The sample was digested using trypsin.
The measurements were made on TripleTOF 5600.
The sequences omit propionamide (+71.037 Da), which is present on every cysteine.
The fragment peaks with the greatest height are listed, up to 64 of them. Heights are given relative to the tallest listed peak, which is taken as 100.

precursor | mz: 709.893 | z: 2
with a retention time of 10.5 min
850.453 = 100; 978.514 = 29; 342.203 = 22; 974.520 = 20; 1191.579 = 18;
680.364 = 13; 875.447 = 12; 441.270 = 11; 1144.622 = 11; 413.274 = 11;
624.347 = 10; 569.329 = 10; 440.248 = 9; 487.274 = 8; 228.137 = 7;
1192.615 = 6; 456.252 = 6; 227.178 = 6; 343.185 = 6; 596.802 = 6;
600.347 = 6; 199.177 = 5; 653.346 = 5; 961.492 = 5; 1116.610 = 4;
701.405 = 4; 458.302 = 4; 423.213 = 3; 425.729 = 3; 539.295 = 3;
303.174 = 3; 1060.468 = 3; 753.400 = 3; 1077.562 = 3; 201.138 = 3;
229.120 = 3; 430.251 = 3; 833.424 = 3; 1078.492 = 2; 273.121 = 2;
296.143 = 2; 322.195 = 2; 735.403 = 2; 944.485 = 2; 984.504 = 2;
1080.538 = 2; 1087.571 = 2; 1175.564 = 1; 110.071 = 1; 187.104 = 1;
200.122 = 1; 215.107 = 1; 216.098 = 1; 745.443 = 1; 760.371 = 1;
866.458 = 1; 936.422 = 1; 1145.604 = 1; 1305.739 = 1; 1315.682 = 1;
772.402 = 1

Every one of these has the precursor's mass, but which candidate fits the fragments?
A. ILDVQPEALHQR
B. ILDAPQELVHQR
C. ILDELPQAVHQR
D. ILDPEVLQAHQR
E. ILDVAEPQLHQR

A (ILDVQPEALHQR). Matched b and y ions by option: 17 for A, 9 for B, 9 for C, 9 for D and 12 for E.

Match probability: 99%
Annotation: 110.071 -> imm(H) | 199.177 -> a2 | 227.178 -> b2 | 229.120 -> internal LD | 303.174 -> y2 | 342.203 -> b3 | 413.274 -> a4 | 423.213 -> y3-NH3 | 425.729 -> y7^2+ | 441.270 -> b4 | 539.295 -> y9^2+ | 569.329 -> b5 | 596.802 -> y10^2+ | 624.347 -> y5 | 653.346 -> y11^2+ | 735.403 -> y6-H2O | 753.400 -> y6 | 833.424 -> y7-NH3 | 850.453 -> y7 | 866.458 -> b8 | 961.492 -> y8-NH3 | 978.514 -> y8 | 1077.562 -> y9 | 1116.610 -> b10 | 1175.564 -> y10-NH3 | 1192.615 -> y10